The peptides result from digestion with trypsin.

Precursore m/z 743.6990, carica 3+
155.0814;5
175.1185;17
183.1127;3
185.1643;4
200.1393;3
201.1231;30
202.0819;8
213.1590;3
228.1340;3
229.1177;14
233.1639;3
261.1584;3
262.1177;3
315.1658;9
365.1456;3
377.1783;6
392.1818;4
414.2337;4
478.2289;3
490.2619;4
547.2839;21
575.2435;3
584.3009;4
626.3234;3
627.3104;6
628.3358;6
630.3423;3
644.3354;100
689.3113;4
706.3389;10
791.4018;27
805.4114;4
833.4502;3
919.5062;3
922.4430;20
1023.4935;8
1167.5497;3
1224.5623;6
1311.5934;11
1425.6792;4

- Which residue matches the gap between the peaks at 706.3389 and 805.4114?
  Delta = 99.0725; match: valine (V) (residue mass 99.0684).

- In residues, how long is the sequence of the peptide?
  Residue count: 21.

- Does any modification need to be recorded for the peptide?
  Modifications to report: none.

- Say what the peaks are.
  175.1185 → y1+ +R
377.1783 → y3+ +SD
490.2619 → y4+ +I
547.2839 → y5+ +G
644.3354 → y6+ +P
791.4018 → y7+ +F
922.4430 → y8+ +M
1023.4935 → y9+ +T
1167.5497 → y11+ +GS
1224.5623 → y12+ +G
1311.5934 → y13+ +S
229.1177 → b2+ +DL
392.1818 → b3+ +Y
706.3389 → b6+ +SNI
805.4114 → b7+ +V
626.3234 → y6-H2O+
627.3104 → y6-NH3+
575.2435 → b5-H2O+
689.3113 → b6-NH3+
201.1231 → a2+
155.0814 → int PG
185.1643 → int IV-CO
200.1393 → int NI-CO
202.0819 → int SN
213.1590 → int IV
228.1340 → int NI
315.1658 → int SNI
365.1456 → int YSN
414.2337 → int SNIV
478.2289 → int LYSN

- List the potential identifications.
  DLYSNIVLSGGSTMFPGISDR
Estimated probability: 99%

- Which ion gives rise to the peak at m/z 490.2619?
  The ion y4+ gives the peak at m/z 490.2619; it corresponds to the last 4 residues (ISDR), charge 1+.